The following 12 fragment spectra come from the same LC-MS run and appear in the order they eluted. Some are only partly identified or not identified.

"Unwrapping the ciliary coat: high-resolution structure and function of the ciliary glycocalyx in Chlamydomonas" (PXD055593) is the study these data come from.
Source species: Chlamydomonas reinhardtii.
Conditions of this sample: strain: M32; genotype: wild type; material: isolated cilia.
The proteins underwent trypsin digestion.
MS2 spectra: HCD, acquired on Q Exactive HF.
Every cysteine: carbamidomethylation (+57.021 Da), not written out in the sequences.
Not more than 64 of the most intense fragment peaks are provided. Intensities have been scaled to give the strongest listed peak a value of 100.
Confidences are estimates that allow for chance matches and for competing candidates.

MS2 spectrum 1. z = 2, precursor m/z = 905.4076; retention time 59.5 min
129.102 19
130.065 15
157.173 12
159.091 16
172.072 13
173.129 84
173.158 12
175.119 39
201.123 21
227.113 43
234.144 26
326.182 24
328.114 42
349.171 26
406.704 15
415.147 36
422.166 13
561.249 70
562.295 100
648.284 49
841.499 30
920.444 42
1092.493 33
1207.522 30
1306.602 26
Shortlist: {"TVGGGMVDGDATADGGATTR with an M+1 precursor": "90%"}
Formula: C70H117N23O31S; Share of listed intensity explained: 43%; Organism: Chlamydomonas reinhardtii; Stretches of unproven order: T1-V2, G3-V7, G9-D10, A11-D14, G15-T19
Fragment assignments:
172.07  GGG internal
173.13  a2
175.12  y1
201.12  b2
562.30  y6
920.44  y10
1092.49  y12
1207.52  y13

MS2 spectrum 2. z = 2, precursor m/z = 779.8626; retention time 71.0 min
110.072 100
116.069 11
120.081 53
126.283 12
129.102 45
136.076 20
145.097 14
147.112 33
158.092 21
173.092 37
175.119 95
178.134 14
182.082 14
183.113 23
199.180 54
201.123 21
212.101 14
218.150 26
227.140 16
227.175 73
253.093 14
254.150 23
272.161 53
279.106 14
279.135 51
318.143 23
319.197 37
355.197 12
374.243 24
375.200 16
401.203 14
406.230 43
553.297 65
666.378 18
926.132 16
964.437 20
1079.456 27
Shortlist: {"LSAAHDEVMTEAER": "85%", "other": "15%"}
Formula: C63H103N19O25S; Share of listed intensity explained: 34%; Organism: Chlamydomonas reinhardtii; Stretches of unproven order: L1-S2, A4-H5, E7-E11, A12-E13
Fragment assignments:
110.07  imm(H)
158.09  y1-NH3
175.12  y1
183.11  b2-H2O
201.12  b2
254.15  b3-H2O
272.16  b3
375.20  y3
964.44  y8
1079.46  y9

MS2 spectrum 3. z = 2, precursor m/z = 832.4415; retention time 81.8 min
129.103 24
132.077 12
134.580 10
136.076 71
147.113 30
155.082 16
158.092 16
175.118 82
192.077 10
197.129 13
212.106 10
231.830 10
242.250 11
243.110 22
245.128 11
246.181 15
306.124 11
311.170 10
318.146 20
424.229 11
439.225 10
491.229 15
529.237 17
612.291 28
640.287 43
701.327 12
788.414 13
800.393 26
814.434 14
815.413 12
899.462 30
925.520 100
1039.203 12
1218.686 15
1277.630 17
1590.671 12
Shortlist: {"PGYQGHVPGGVGAIAQR": "85%", "other": "15%"}
Formula: C73H114N24O21; Share of listed intensity explained: 52%; Organism: Chlamydomonas reinhardtii; Stretches of unproven order: P1-G2, G5-H6, P8-Q16
Fragment assignments:
136.08  imm(Y)
155.08  b2
158.09  y1-NH3
175.12  y1
197.13  VP internal
311.17  VPGG internal
318.15  b3
612.29  a6
640.29  b6
925.52  y10
1218.69  y13

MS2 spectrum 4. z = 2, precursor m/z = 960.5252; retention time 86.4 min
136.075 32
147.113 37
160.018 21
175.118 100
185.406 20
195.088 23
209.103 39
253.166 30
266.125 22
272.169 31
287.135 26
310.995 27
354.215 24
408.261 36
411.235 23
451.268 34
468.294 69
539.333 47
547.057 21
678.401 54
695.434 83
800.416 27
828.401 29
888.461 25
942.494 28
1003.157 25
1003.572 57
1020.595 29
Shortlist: {"ATGGFTVGHAPLDARPPVR with an M+1 precursor": "90%"}
Formula: C85H135N27O24; Share of listed intensity explained: 58%; Stretches of unproven order: A1-G4, F5-H9, P11-D13, A14-R15, P16-V18
Fragment assignments:
175.12  y1
195.09  GH internal
209.10  HA internal
266.13  GHA internal
287.14  b4
354.22  y3-NH3
451.27  y4-NH3
468.29  y4
678.40  y6-NH3
695.43  y6
828.40  b9
1003.57  y9-NH3
1020.60  y9

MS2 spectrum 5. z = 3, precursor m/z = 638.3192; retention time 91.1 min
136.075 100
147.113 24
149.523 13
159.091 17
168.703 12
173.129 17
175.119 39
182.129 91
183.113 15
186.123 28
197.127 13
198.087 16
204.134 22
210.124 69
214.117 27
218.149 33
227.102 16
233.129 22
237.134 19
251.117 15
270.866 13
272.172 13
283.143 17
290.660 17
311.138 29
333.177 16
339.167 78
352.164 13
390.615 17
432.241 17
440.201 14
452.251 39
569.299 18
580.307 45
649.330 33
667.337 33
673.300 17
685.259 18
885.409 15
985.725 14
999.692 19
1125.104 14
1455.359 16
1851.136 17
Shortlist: {"QVELQS(-18.01)LQDTGYHVDAK": "40%", "QVE(-18.01)LQSLQDTGYHVDAK": "25%", "QVELQSLQD(-18.01)TGYHVDAK": "10%", "QVELQSLQDT(-18.01)GYHVDAK": "10%", "other": "15%"}
These differ only in where the modification sits.
Organism: Chlamydomonas reinhardtii
Fragment assignments (best match):
136.08  imm(Y)
147.11  y1
183.11  S(-18.01)L internal
198.09  QS(-18.01) internal
210.12  b2-H2O
218.15  y2
237.13  HV internal
333.18  y3
339.17  b3-H2O
432.24  y4
452.25  b4-H2O
569.30  y5
580.31  b5-H2O
649.33  b6-H2O
667.34  b6

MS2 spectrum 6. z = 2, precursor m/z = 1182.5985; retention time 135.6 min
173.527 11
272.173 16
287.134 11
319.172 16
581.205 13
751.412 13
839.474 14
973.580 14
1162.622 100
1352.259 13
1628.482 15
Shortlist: {"SAQMEEAELLVPPEAPPAQLSR with an M+1 precursor": "60%", "other": "40%"}
Fragment assignments:
287.13  b3
751.41  y7-NH3
839.47  y8
1162.62  y11

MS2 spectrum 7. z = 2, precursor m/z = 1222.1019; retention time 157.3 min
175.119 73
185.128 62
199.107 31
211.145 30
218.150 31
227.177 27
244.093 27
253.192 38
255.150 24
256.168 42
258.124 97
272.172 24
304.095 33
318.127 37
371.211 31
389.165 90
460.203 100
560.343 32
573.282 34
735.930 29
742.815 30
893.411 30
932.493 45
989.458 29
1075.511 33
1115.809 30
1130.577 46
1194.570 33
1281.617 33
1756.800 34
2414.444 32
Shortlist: {"IAMWALPDGQDNPTWADLQTAK with an M+1 precursor": "90%"}
Formula: C109H164N28O34S; Share of listed intensity explained: 40%; Organism: Chlamydomonas reinhardtii; Stretches of unproven order: I1-A2, M3-A5, P7-N12, P13-T14, W15-D17, L18-T20, A21-K22
Fragment assignments:
185.13  b2
218.15  y2
371.21  WAL internal
389.17  AMW internal
460.20  AMWA internal
560.34  y5
573.28  b5
932.49  y8
1130.58  y10
1756.80  y16

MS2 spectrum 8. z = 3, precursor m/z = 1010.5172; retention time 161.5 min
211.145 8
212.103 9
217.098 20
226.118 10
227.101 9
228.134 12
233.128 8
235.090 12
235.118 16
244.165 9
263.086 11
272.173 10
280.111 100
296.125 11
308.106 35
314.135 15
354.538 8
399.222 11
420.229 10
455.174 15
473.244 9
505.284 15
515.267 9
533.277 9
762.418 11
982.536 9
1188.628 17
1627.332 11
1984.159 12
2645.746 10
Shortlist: {"CFFSAEPINGAPHANIIPESILQTCIK with an M+2 precursor": "45%", "CFFSAEPIN(+0.98)GAPHANIIPESILQTCIK with an M+1 precursor": "10%", "other": "45%"}
Either deamidation, or the instrument picked a heavier isotope.
Fragment assignments (best match):
211.15  PI internal
226.12  GAP internal
227.10  EP internal
228.13  IN internal
235.12  PH internal
280.11  a2
296.13  PES-H2O internal
308.11  b2
314.14  PES internal
420.23  y3
455.17  b3
762.42  y6
1188.63  y10

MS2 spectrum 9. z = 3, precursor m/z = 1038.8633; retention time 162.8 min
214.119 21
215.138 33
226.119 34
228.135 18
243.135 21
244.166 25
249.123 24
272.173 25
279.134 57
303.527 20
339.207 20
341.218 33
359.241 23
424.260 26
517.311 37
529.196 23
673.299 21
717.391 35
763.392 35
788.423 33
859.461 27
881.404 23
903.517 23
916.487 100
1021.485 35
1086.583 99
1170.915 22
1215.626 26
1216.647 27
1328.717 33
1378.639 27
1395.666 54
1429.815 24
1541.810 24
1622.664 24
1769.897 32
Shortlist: {"LLGASAGADEAAIGGGGM(+15.99)GGGVLEGLGAAAESAALR with an M+1 precursor": "90%"}
Formula: C129H217N39O48S; Share of listed intensity explained: 43%; Stretches of unproven order: L1-G19, G20-V22, G25-L26, A30-E31, S32-A33, A34-R36
Fragment assignments:
214.12  GGV internal
228.14  IGG internal
359.24  y3
424.26  b5-H2O
517.31  y5
717.39  y7
788.42  y8
859.46  y9
916.49  y10
1086.58  y12
1215.63  y13
1328.72  y14
1541.81  y17

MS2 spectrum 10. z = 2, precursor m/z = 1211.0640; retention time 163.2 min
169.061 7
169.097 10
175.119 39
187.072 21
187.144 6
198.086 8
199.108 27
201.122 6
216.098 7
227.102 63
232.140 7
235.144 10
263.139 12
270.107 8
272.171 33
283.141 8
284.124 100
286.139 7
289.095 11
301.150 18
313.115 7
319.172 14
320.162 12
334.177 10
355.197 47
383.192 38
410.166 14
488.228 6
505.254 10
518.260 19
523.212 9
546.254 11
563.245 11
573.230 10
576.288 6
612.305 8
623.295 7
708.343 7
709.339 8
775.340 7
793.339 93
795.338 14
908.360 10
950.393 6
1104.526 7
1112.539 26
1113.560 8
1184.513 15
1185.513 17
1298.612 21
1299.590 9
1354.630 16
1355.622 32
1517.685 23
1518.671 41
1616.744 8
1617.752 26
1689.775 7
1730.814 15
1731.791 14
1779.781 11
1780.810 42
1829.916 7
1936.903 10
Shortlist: {"EGAPEGVYVYGLYLDGCAWSGR with an M+2 precursor": "99%"}
Formula: C109H155N27O34S; Share of listed intensity explained: 48%; Organism: Chlamydomonas reinhardtii; Stretches of unproven order: E1-G2, A3-Y8, G11-L12, Y13-L14, G16-C17
Fragment assignments:
169.06  b2-H2O
175.12  y1
187.07  b2
232.14  y2
284.12  PEG internal
286.14  EGV internal
289.10  GCA internal
319.17  y3
320.16  GVY internal
334.18  YGL internal
383.19  PEGV internal
488.23  y4-NH3
505.25  y4
523.21  b6-H2O
546.25  PEGVY internal
576.29  y5
775.34  y7-H2O
793.34  y7
908.36  y8
1184.51  y10
1185.51  y10 13C
1354.63  y12
1355.62  y12 13C
1517.69  y13
1616.74  y14
1617.75  y14 13C

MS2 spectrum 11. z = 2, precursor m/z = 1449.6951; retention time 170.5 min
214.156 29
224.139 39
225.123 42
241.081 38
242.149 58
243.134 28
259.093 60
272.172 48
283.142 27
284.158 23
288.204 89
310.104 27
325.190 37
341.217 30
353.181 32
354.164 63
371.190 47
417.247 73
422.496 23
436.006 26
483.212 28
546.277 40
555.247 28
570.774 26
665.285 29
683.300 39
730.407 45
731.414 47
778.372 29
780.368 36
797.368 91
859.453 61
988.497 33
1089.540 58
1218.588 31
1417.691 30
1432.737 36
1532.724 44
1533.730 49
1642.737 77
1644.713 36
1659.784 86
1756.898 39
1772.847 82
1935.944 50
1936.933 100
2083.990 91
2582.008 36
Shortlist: {"QLEESNLFYIQNAQETEEALEELR with an M+2 precursor": "50%", "QLEESNLFYIQN(+0.98)AQETEEALEELR with an M+1 precursor": "35%", "QLEESN(+0.98)LFYIQNAQETEEALEELR with an M+1 precursor": "10%"}
Either deamidation, or the instrument picked a heavier isotope.
Organism: Chlamydomonas reinhardtii
Fragment assignments (best match):
214.16  a2
224.14  b2-H2O
225.12  b2-NH3
241.08  EE-H2O internal
242.15  b2
243.13  LE internal
259.09  EE internal
288.20  y2
353.18  b3-H2O
354.16  b3-NH3
371.19  b3
417.25  y3
483.21  b4-NH3
546.28  y4
683.30  b6-H2O
730.41  y6
731.41  y6 13C
797.37  b7-NH3
859.45  y7
988.50  y8
1089.54  y9
1218.59  y10
1417.69  y12
1532.72  b13-H2O
1533.73  b13-NH3
1642.74  y14-NH3
1659.78  y14
1772.85  y15
1935.94  y16
1936.93  y16 13C

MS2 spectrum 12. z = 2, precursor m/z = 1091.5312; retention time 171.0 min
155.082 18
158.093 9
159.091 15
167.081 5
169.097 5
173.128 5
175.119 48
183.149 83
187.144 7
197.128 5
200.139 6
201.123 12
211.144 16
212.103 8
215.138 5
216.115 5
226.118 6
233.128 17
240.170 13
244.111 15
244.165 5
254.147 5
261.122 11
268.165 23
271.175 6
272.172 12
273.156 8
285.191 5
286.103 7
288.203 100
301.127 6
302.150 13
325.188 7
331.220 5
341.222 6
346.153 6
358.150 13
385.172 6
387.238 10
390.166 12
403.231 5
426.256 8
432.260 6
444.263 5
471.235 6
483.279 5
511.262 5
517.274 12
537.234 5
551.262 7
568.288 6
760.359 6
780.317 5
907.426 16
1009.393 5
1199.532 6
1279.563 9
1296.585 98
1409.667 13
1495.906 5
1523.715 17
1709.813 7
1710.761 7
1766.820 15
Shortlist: {"FGPIGWNIPYEFNENDLR with an M+1 precursor": "99%"}
Formula: C102H141N25O29; Share of listed intensity explained: 73%; Stretches of unproven order: F1-P3, G5-W6, Y10-E11, N13-E14
Fragment assignments:
155.08  GP internal
158.09  y1-NH3
159.09  imm(W)
175.12  y1
183.15  PI-CO internal
211.14  PI internal
233.13  PY-CO internal
261.12  PY internal
268.17  GPI internal
271.18  y2-NH3
288.20  y2
301.13  WN internal
302.15  b3
325.19  NIP internal
358.15  GWN internal
390.17  PYE internal
403.23  y3
471.24  IGWN internal
517.27  y4
537.23  PYEF internal
568.29  PIGWN internal
760.36  y6
780.32  PYEFNE internal
907.43  y7
1199.53  y9
1279.56  y10-NH3
1296.59  y10
1409.67  y11
1523.72  y12
1766.82  y14